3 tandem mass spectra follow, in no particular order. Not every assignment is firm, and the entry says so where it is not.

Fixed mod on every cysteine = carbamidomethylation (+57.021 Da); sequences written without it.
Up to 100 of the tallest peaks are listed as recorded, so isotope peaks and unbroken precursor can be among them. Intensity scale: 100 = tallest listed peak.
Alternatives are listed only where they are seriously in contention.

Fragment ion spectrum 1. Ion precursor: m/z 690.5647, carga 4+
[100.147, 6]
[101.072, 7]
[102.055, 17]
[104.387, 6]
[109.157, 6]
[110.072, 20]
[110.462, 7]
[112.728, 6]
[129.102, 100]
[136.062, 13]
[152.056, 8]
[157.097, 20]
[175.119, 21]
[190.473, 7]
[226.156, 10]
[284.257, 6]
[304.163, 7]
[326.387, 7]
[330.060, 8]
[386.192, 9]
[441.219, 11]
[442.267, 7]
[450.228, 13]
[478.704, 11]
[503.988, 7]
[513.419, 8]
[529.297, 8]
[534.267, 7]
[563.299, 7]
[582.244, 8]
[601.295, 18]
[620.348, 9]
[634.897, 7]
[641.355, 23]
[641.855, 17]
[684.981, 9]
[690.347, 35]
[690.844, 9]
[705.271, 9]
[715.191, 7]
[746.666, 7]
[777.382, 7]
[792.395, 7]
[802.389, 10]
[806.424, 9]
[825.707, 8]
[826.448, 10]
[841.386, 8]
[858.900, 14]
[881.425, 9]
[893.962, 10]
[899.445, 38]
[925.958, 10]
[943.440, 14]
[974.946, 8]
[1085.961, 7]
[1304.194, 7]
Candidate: not identified

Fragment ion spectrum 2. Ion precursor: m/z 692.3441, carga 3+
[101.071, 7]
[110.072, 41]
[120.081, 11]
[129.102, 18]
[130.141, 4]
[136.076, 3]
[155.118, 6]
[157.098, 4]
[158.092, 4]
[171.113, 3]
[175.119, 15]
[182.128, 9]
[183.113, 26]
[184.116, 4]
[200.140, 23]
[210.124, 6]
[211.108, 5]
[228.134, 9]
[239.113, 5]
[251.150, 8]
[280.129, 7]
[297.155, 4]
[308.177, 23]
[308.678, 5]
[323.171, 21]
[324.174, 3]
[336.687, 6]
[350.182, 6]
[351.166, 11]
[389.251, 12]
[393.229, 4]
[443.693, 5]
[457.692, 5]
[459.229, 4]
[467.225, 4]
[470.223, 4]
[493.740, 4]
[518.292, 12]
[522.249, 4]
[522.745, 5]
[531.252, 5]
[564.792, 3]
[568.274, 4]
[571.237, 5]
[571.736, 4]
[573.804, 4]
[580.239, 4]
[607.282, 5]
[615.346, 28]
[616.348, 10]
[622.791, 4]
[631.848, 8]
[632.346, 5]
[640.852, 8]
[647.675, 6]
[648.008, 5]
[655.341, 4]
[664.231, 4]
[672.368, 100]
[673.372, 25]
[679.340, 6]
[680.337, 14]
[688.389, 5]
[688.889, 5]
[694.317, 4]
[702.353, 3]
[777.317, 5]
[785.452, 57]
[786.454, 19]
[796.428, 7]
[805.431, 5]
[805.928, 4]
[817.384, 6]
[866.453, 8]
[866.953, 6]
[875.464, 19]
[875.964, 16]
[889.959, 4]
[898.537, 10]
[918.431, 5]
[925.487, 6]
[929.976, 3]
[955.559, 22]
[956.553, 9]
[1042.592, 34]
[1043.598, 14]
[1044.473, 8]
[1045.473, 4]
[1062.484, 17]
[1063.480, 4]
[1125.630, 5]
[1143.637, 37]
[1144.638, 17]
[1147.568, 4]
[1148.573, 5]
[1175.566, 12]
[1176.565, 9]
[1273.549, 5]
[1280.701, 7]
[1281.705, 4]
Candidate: QVS[Phospho]ASELHTSGILGPETLR
Confidence: 0.90
Could also be: QVSAS[Phospho]ELHTSGILGPETLR (prob. 0.05)
The peaks do not settle the modification site.
Formula: C85H144N25O33P; Taxon: Homo sapiens; Residues whose order the peaks leave open: Q1-V2, S3-A4, S5-L7, T17-L18
Marked peaks for the leading candidate: 101.071 (a1); 110.072 (immonium H); 158.092 (y1-NH3); 171.113 (GI internal); 175.119 (y1); 200.140 (a2); 210.124 (b2-H2O); 211.108 (b2-NH3); 228.134 (b2); 239.113 (HT internal); 251.150 (LH internal); 297.155 (b3-H3PO4); 308.177 (y5++); 308.678 (y5++ 13C); 336.687 (y6++); 389.251 (y3); 393.229 (y7++); 457.692 (b8-H2O++); 467.225 (SELH internal); 518.292 (y4); 580.239 (b11-H2O++); 615.346 (y5); 616.348 (y5 13C); 631.848 (y12-H2O++); 632.346 (y12-H2O++ 13C); 640.852 (y12++); 655.341 (y6-NH3); 664.231 (b6-H2O); 672.368 (y6); 673.372 (y6 13C); 688.389 (y13-H2O++); 688.889 (y13-H2O++ 13C); 777.317 (b7-H2O); 785.452 (y7); 786.454 (y7 13C); 796.428 (y15-H2O++); 805.431 (y15++); 805.928 (y15++ 13C); 875.464 (y17-H3PO4++); 875.964 (y17-H3PO4++ 13C); 898.537 (y8); 955.559 (y9); 956.553 (y9 13C); 1042.592 (y10); 1043.598 (y10 13C); 1125.630 (y11-H2O); 1143.637 (y11); 1144.638 (y11 13C); 1273.549 (b12-NH3); 1280.701 (y12); 1281.705 (y12 13C)

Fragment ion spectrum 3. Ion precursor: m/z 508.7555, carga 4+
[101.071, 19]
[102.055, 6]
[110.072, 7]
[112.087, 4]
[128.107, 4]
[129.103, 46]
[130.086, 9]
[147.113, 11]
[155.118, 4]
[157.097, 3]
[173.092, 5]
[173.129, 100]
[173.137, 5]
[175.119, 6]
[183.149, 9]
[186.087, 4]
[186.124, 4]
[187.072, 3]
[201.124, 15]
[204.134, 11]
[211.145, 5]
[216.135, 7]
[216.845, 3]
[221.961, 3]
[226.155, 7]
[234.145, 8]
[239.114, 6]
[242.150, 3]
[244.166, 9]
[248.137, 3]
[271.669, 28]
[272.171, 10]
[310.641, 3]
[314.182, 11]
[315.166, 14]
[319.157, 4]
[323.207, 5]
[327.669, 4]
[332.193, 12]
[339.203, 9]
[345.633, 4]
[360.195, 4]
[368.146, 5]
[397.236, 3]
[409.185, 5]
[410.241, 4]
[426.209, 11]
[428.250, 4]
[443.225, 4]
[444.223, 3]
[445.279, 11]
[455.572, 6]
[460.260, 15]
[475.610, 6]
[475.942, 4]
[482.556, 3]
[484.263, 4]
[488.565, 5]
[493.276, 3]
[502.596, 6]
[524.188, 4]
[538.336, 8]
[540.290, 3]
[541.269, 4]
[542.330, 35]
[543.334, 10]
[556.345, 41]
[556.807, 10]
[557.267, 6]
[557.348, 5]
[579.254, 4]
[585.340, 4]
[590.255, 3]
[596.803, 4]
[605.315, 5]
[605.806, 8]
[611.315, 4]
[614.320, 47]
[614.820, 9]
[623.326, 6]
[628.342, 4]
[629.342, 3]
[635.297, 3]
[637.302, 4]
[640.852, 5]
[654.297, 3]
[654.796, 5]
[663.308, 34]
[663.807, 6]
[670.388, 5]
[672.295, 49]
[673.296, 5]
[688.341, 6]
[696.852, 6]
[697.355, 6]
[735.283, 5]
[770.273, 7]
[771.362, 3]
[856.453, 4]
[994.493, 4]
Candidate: AERS[Phospho]PNQGKKGEGAPIQGK
Confidence: 0.99
Formula: C81H139N28O31P; Taxon: Homo sapiens; Residues whose order the peaks leave open: A1-E2, R3-S4, P5-N6, G8-K10, G11-E12, G13-A14
Marked peaks: 101.071 (immonium Q); 102.055 (immonium E); 112.087 (immonium R-NH3); 129.103 (y1-H2O); 130.086 (y1-NH3); 147.113 (y1); 173.092 (a2); 186.124 (y2-H2O); 204.134 (y2); 271.669 (y5++); 272.171 (y5++ 13C); 314.182 (y3-H2O); 315.166 (y3-NH3); 319.157 (b6-H3PO4++); 332.193 (y3); 339.203 (PIQ internal); 368.146 (b6++); 410.241 (APIQ internal); 426.209 (b4-H3PO4); 428.250 (y4-NH3); 445.279 (y4); 484.263 (parent-H3PO4++++); 524.188 (b4); 542.330 (y5); 543.334 (y5 13C); 585.340 (y12++); 611.315 (y17+++); 637.302 (b6-H3PO4); 640.852 (y13-NH3++); 670.388 (y7); 696.852 (b14-H3PO4++); 697.355 (b14-H3PO4++ 13C); 735.283 (b6); 856.453 (y9)

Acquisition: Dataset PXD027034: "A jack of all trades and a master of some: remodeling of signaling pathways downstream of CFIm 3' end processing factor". Derived from Homo sapiens. Instrument for these spectra: Q Exactive HF.